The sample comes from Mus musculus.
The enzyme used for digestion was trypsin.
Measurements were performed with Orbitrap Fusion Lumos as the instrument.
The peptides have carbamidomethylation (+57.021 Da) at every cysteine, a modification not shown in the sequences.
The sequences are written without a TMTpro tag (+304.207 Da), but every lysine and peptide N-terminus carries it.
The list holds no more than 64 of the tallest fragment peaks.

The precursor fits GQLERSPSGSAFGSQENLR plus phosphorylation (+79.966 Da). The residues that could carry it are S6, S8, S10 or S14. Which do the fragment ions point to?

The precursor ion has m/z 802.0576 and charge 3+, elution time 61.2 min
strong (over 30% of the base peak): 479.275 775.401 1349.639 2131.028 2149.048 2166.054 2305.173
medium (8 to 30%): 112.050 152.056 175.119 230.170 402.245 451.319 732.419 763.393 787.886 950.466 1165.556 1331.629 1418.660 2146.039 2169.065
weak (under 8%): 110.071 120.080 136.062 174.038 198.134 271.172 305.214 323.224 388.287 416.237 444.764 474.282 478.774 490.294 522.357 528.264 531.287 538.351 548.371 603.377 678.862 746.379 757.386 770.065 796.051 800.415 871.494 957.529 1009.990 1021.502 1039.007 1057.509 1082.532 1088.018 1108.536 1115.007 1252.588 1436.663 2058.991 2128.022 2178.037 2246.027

With the modification on S6 there is a fit to b6(2+) at 528.264, y12 at 1252.588 and y13 at 1349.639; with it on S8 there is not. Compatible with b6(2+) at 528.264, y11 at 1165.556 and y13 at 1349.639: S6. Not compatible: S10. Supporting ion data: y8 at 950.466, y11 at 1165.556 and y13 at 1349.639. Fit: S6, not S14. The modification lies on S6, hence GQLERS(ph)PSGSAFGSQENLR.

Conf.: firm
Annotated peaks: 120.080 -> imm. F; 175.119 -> y1; 271.172 -> y2-NH3; 305.214 -> whole tag; 402.245 -> y3; 444.764 -> b5(2+); 479.275 -> b6-H3PO4(2+); 490.294 -> b2; 528.264 -> b6(2+); 531.287 -> y4; 603.377 -> b3; 678.862 -> b11-H3PO4(2+); 732.419 -> b4; 746.379 -> y6; 787.886 -> y15-H3PO4(2+); 796.051 -> precursor-H2O(3+); 871.494 -> b5-NH3; 950.466 -> y8; 1009.990 -> b17-H3PO4(2+); 1021.502 -> y9; 1108.536 -> y10; 1165.556 -> y11; 1252.588 -> y12; 1331.629 -> y13-H2O; 1349.639 -> y13; 1418.660 -> y14-H3PO4